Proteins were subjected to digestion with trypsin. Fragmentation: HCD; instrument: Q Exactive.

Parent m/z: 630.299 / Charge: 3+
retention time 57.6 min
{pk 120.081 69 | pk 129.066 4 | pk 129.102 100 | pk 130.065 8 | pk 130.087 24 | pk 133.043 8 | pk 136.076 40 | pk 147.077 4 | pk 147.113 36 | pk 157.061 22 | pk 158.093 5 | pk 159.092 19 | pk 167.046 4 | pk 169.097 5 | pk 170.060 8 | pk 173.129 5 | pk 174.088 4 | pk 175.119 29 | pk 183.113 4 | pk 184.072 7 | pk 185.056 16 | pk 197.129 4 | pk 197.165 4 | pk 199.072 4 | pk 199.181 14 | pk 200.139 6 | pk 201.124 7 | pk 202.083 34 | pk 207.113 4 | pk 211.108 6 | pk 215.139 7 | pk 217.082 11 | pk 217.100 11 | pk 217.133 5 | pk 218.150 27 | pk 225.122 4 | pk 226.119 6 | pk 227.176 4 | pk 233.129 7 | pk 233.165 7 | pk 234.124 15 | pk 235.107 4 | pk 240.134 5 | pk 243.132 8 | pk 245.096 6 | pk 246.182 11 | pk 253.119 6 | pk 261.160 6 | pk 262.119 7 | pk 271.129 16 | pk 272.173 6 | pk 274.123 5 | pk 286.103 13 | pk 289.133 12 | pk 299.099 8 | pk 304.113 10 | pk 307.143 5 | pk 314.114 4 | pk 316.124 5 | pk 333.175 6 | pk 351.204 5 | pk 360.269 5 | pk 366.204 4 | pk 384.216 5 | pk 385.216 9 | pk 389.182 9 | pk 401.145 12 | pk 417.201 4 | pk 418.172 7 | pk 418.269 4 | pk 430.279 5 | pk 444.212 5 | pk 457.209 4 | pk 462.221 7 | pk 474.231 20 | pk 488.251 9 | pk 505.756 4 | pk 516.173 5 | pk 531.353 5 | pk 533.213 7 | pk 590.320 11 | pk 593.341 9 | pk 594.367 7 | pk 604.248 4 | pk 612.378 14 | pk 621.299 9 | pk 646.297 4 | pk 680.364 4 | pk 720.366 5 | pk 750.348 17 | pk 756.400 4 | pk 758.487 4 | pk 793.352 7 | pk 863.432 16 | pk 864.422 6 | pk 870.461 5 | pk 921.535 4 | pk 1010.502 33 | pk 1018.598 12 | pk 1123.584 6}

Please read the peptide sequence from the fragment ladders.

Neutral mass 1887.875 Da (precursor m/z 630.299, 3+).

y ions: C-terminus first, starting mass water plus a proton (19.018):
y1 147.113: +128.095 = K
y2 218.150: +71.037 = A
y3 333.175: +115.025 = D
y4 462.221: +129.046 = E
y5 590.320: +128.099 = K
y6 750.348: +160.028 = C(+57.02)
y7 863.432: +113.084 = L/I
y8 1010.502: +147.070 = F
y9 1123.584: +113.082 = L/I
What is left from the last y ion to MH+: 765.30 = an unresolved gap

b series | from N-terminus | start H+ (1.007):
b2 202.083: +201.076 = a gap that could be N + S
b3 316.124: +114.041 = N

From b 316.124, y 1123.584 and the neutral mass: 450.18 = an unresolved gap

The steps fix {201.076}N{450.18}LFLC[Carbamidomethyl]KEDAK, where a mass stands for residues that they leave open. Each L may be isoleucine.

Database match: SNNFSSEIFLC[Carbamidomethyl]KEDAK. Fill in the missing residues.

SN weighs 201.075, for the gap of 201.076.
FSSE weighs 450.175, for the gap of 450.18.
The whole peptide comes to 1887.867 Da, against 1887.875 measured.

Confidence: 99%
Fragment annotation:
imm F	120.081
y(1)-H2O	129.102
y(1)-NH3	130.087
imm C(cam)	133.043
y(1)	147.113
a(2)	174.088
b(2)-H2O	184.072
b(2)-NH3	185.056
y(2)-H2O	200.139
y(2)-NH3	201.124
b(2)	202.083
y(2)	218.150
internal SSE-H2O	286.103
b(3)-NH3	299.099
internal SSE	304.113
b(3)	316.124
y(3)	333.175
internal SSEI	417.201
y(4)-H2O	444.212
y(4)	462.221
y(8)++	505.756
y(5)	590.320
y(6)	750.348
y(7)	863.432
y(8)	1010.502
y(9)	1123.584